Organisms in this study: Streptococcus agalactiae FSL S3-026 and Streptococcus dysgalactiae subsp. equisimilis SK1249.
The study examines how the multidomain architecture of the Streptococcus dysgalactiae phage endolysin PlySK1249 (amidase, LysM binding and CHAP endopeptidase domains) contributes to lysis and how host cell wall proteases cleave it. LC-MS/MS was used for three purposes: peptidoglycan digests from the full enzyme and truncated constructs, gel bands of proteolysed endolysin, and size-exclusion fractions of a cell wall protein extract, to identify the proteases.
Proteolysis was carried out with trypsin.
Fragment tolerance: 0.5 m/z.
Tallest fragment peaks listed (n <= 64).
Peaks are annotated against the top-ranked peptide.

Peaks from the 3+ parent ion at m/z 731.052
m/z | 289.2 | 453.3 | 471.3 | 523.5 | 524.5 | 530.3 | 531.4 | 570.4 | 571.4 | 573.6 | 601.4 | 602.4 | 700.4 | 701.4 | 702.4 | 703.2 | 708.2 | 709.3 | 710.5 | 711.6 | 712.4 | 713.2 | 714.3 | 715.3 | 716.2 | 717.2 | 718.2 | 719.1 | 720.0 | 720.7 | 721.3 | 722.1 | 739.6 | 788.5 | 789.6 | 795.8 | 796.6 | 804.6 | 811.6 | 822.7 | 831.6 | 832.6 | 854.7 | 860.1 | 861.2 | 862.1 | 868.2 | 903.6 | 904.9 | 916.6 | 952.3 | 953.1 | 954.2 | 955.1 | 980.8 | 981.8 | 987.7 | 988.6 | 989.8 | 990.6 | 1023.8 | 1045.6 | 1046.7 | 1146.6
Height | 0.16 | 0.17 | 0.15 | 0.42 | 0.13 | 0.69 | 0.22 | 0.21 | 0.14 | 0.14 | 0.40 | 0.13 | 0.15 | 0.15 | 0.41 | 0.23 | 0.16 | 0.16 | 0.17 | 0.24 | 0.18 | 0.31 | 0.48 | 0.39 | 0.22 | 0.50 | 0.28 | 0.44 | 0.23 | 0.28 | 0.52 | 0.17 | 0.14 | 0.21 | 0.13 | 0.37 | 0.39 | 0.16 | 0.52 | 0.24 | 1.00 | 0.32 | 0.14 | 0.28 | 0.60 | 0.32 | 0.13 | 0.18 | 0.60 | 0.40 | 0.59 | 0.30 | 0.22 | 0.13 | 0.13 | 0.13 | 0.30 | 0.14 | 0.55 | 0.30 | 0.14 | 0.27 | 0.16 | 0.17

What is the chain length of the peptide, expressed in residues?
Residues: 22.

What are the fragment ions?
{"y3+": 289.2, "y6+": 530.3, "y7+": 601.4, "y8+": 714.3, "y11+": 1045.6, "y11++": 523.5, "y14++": 702.4, "y16++": 811.6, "y17++": 861.2, "y20++": 989.8, "b5+": 471.3, "b6+": 570.4, "b7+": 717.2, "b8+": 788.5, "b11+": 1146.6, "b11++": 573.6, "b14++": 739.6, "b15++": 795.8, "b16++": 831.6, "b17++": 860.1, "b18++": 916.6, "b19++": 952.3, "b20++": 987.7, "b5-H2O+": 453.3, "b7-NH3+": 700.4, "y6+ M+1": 531.4, "y7+ M+1": 602.4, "b7+ M+1": 718.2, "b8+ M+1": 789.6, "y11+ M+1": 1046.7}

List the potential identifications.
{"NVASVVFADNEPAYLAGIAAAK": 0.99}

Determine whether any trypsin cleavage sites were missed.
None present.

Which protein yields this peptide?
Membrane protein (tmpC_2, A0A0H1U3E5, Streptococcus agalactiae), residues 136 to 157.

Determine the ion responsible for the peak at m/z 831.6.
At m/z 831.6 the ion is b16++, which denotes the first 16 residues (NVASVVFADNEPAYLA), charge 2+.